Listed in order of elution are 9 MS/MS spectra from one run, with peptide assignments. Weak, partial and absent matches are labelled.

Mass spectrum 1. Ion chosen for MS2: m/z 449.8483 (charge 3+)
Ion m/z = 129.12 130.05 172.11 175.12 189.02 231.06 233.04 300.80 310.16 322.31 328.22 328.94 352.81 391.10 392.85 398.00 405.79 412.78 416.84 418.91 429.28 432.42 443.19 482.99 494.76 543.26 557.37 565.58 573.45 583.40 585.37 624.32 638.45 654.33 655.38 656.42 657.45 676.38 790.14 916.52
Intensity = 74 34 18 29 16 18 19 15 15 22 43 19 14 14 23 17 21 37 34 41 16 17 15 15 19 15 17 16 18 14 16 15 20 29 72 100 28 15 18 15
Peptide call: no reliable match

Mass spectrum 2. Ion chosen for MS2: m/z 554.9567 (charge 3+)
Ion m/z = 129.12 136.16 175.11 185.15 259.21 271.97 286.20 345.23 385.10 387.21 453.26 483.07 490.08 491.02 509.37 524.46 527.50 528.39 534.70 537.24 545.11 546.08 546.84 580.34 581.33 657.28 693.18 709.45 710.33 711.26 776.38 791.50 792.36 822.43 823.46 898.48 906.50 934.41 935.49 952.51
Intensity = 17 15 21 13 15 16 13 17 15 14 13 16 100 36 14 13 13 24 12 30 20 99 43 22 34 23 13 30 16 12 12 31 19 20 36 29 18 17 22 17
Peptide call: not identified

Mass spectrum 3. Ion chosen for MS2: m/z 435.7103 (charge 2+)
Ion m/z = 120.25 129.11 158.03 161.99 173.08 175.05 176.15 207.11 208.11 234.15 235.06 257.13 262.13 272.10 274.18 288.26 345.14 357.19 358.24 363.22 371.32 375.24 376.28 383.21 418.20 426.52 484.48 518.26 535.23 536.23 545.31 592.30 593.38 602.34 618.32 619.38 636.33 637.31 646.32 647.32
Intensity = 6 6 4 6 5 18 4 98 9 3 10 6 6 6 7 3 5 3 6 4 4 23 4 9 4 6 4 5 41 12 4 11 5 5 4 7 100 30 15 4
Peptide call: SFTC[Carbamidomethyl]TVR (prob. 0.90)
Annotated peaks:
ion	m/z
y(1)-NH3	158.03
y(1)	175.05
a(2)	207.11
b(2)	235.06
y(2)-NH3	257.13
y(2)	274.18
y(3)-H2O	357.19
y(3)-NH3	358.24
y(3)	375.24
y(3) M+1	376.28
y(6)-H2O 2+	383.21
y(4)-NH3	518.26
y(4)	535.23
y(4) M+1	536.23
y(5)-H2O	618.32
y(5)	636.33
y(5) M+1	637.31

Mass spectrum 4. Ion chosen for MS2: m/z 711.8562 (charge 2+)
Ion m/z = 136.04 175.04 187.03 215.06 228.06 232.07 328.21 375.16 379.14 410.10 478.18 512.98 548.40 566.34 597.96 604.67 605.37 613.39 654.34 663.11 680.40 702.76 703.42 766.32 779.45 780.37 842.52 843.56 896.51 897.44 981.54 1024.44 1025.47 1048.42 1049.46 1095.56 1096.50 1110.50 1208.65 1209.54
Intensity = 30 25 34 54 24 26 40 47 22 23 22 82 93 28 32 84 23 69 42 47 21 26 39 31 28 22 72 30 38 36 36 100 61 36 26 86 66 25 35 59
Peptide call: not identified

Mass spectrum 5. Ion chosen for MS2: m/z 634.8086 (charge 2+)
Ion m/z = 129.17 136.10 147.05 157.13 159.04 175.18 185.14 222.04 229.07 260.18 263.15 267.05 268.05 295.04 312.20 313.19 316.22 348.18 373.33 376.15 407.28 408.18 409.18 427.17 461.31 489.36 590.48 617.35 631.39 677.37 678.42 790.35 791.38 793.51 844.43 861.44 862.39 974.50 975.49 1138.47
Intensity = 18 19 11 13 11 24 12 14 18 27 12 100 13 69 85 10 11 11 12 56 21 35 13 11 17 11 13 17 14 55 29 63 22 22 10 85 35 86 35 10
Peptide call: none found

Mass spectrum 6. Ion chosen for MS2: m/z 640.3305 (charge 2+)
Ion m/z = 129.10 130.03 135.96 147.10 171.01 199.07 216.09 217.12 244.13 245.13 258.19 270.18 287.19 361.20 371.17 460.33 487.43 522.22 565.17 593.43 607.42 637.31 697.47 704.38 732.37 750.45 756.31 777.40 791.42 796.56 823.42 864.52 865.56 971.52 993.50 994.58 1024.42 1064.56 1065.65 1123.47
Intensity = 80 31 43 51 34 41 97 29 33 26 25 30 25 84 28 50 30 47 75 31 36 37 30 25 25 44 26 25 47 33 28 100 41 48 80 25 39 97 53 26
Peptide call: not identified

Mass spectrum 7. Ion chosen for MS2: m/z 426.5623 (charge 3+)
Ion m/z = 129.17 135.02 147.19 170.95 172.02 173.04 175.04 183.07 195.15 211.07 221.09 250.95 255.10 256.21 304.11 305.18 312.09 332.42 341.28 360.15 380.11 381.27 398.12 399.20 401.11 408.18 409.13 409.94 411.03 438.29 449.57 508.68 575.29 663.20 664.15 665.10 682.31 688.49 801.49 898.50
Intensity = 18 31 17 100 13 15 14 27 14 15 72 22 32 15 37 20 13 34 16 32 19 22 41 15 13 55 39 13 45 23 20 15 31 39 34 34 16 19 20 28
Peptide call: TFMPIIHGYAK (prob. 0.95)
Annotated peaks:
ion	m/z
y(1)-H2O	129.17
y(1)	147.19
a(2)	221.09
b(3)	380.11
y(3)	381.27
y(7) 2+	401.11
y(4)	438.29
b(8) 2+ or y(8) 2+	449.57
y(5)	575.29
y(6)	688.49
y(7)	801.49
y(8)	898.50

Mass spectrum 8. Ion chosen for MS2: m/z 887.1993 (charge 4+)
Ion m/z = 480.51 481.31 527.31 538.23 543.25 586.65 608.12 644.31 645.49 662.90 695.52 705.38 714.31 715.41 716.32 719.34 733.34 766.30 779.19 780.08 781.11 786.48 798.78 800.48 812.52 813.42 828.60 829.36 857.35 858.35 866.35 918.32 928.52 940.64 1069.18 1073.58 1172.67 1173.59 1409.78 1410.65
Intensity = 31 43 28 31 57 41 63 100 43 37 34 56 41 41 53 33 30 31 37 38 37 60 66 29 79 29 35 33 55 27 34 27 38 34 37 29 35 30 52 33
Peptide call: no confident match

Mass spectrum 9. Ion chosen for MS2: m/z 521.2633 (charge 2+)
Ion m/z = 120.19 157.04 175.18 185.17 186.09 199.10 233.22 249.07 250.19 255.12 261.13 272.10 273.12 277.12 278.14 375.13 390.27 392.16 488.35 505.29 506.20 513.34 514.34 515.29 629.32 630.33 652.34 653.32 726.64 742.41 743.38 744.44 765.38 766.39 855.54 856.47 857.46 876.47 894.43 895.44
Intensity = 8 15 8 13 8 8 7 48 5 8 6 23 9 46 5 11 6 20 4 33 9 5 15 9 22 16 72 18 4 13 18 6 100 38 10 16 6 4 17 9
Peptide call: FELFIC[Carbamidomethyl]GR (prob. 0.98)
Annotated peaks:
ion	m/z
y(1)-H2O	157.04
y(1)	175.18
a(2)	249.07
b(2)	277.12
y(3)-NH3	375.13
b(3)	390.27
y(3)	392.16
y(4)-NH3	488.35
y(4)	505.29
y(4) M+1	506.20
y(5)	652.34
y(5) M+1	653.32
y(6)	765.38
y(6) M+1	766.39
y(7)-H2O	876.47
y(7)	894.43
y(7) M+1	895.44

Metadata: Sample origin: Arabidopsis thaliana. The study asks how CLE45 peptide signalling through the receptor kinase BAM3 regulates its downstream effector MAKR5 in Arabidopsis vascular development. MAKR5-GFP was immunoprecipitated from wild-type or bam3-2 backgrounds after mock or CLE45 treatment in three experiments (roots, seedlings, VISUAL-assay cotyledons). Interactors and MAKR5 phosphorylation were analysed by LC-MS/MS. Conditions of this sample: treatment: CLE45 peptide; material: roots; dose: 20 nM; time: 3 h treatment; extract: anti-GFP immunoprecipitate, gel lane 15-250 kDa. Digestion was done with trypsin. The mass spectrometer was Orbitrap Fusion. Low-resolution MS/MS; allow 0.5 m/z on fragment masses.